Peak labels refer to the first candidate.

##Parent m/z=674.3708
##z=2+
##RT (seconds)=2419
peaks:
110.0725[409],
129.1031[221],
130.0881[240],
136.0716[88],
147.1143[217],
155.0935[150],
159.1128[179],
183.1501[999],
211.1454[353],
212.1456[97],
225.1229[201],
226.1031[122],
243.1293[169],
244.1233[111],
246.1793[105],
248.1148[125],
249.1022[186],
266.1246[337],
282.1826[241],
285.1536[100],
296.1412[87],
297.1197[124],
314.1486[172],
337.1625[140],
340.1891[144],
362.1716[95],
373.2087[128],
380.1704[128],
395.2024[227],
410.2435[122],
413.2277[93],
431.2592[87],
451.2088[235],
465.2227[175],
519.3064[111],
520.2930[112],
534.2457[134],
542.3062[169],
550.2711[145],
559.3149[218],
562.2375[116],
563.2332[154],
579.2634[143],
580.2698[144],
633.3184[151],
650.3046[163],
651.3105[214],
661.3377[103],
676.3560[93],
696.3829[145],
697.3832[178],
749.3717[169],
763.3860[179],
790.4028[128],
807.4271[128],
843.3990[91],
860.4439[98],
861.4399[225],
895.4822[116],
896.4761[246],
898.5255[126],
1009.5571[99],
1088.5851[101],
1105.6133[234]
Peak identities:
ion	m/z
y1	147.1143
y2	246.1793
y4	431.2592
y5	559.3149
y6	696.3829
y8	895.4822
y10	1105.6133
b2	243.1293
b3	340.1891
y1-H2O	129.1031
y1-NH3	130.0881
y10-NH3	1088.5851
b2-H2O	225.1229
internal-PIA	282.1826
internal-NAV	285.1536
internal-QNA	314.1486
internal-AQH	337.1625
internal-HQN	380.1704
internal-PIAQ	410.2435
internal-HQNA	451.2088
internal-AQHQ	465.2227
imm. H	110.0725
Candidates:
1. (ac)-SLPIAQHQNAVK, probability 99%
Modifications: acetylation on the N-terminus; Chemical formula: C59H98N18O18; Calculated mass: 1346.7306 Da; Mass error: -2.7 ppm; Explained intensity: 36%; Backbone bonds with an ion: 8 of 11; From protein: UTP--glucose-1-phosphate uridylyltransferase (Cgl0367, Q8NTE0); Position in protein: 2-13; Protein's organism: Corynebacterium glutamicum

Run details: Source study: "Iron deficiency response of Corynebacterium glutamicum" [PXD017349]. The sample was obtained from Corynebacterium glutamicum ATCC 13032. Sample conditions: strain: ATCC 13032; genotype: wild type; material: cells; medium: glucose minimal medium; time: late exponential phase; treatment: regular iron; dose: 36 µM iron. Peptides were produced with trypsin as the protease. Instrument for these spectra: TripleTOF 6600.